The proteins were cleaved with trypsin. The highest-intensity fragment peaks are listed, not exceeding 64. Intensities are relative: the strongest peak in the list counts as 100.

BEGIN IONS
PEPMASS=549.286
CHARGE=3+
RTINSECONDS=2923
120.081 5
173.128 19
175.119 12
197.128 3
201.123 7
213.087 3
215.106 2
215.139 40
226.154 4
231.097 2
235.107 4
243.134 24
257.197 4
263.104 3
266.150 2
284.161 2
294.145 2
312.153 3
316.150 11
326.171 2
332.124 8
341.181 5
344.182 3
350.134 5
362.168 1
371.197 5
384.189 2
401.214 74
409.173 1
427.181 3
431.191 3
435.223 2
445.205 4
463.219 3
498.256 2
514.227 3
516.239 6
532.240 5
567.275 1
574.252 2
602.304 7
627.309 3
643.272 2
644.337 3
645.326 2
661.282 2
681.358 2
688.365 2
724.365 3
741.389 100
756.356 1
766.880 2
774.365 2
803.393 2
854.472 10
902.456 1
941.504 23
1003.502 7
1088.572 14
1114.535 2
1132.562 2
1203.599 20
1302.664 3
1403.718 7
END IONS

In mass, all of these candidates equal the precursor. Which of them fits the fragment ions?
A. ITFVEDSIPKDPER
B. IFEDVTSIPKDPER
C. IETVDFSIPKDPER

Answer: C, IETVDFSIPKDPER. Matched b and y ion counts: 10 for A, 9 for B and 16 for C.

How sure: confident
Assignments: {"120.081": "imm(F)", "173.128": "TV-CO internal", "175.119": "y1", "201.123": "TV internal", "213.087": "DP internal", "215.139": "a2", "226.154": "PK internal", "231.097": "ET internal", "235.107": "FS internal", "243.134": "b2", "263.104": "DF internal", "316.150": "TVD internal", "326.171": "b3-H2O", "332.124": "DFS-H2O internal", "341.181": "PKD internal", "344.182": "b3", "350.134": "DFS internal", "362.168": "VDF internal", "371.197": "y6^2", "384.189": "y3-NH3", "401.214": "y3", "463.219": "TVDF internal", "516.239": "y4", "567.275": "PKDPE internal", "602.304": "y10^2", "627.309": "y5-NH3", "644.337": "y5", "724.365": "y6-NH3", "741.389": "y6", "766.880": "y13^2", "774.365": "b7-H2O", "854.472": "y7", "941.504": "y8", "1088.572": "y9", "1203.599": "y10", "1302.664": "y11", "1403.718": "y12"}